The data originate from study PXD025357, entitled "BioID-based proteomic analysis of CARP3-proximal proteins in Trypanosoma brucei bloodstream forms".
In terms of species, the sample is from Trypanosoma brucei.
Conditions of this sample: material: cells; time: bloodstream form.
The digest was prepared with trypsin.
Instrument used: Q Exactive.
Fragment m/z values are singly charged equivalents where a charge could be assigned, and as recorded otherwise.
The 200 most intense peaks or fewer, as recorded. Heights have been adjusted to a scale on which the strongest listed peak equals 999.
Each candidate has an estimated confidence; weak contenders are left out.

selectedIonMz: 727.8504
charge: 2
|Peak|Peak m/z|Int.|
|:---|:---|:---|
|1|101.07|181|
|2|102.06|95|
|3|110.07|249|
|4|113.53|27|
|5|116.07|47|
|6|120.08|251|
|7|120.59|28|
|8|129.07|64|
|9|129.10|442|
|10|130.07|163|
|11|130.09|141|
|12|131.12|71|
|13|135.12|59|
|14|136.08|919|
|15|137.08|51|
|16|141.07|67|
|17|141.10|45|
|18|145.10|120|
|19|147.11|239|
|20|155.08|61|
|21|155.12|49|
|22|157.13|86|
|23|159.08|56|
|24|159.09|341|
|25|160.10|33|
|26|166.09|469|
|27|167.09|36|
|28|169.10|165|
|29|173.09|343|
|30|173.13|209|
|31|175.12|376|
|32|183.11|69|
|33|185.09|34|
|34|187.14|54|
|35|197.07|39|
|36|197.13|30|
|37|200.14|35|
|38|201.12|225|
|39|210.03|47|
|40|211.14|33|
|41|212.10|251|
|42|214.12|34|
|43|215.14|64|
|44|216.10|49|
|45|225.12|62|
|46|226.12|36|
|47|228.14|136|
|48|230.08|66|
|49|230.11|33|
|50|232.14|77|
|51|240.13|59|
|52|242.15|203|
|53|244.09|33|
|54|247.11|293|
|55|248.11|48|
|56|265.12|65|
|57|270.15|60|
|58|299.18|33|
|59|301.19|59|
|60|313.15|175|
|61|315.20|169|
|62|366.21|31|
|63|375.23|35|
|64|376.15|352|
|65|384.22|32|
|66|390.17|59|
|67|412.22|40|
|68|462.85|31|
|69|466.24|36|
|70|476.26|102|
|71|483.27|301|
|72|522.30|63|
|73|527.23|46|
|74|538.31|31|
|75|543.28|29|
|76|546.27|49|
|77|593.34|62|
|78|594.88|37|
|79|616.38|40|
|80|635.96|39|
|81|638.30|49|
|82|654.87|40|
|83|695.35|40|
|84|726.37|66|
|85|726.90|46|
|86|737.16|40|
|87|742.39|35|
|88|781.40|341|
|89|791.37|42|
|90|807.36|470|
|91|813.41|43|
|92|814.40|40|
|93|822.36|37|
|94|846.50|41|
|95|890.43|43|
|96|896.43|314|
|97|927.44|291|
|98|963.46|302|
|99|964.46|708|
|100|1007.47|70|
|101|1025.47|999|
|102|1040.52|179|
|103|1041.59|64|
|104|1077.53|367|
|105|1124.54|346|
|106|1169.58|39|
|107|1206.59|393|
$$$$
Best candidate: GTATVEDGMAFVTR 0.99
Elemental formula: C61H99N17O22S
Error: -0.6 ppm
Share of listed intensity explained: 24%
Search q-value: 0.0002
Taxon: Trypanosoma brucei
Precursor neutral mass: 1453.686 Da
Order taken from the database: G1-T2, G8-M9, V12-T13
Peak labels:
- imm. E, 102.06
- imm. F, 120.08
- b2-18, 141.07
- b2, 159.08
- y1, 175.12
- b3-18, 212.10
- b3, 230.11
- b4-18, 313.15
- y3, 375.23
- b5-18, 412.22
- y4, 522.30
- y5, 593.34
- y7, 781.40
- y8, 896.43
- y9-18, 1007.47
- y9, 1025.47
- y10, 1124.54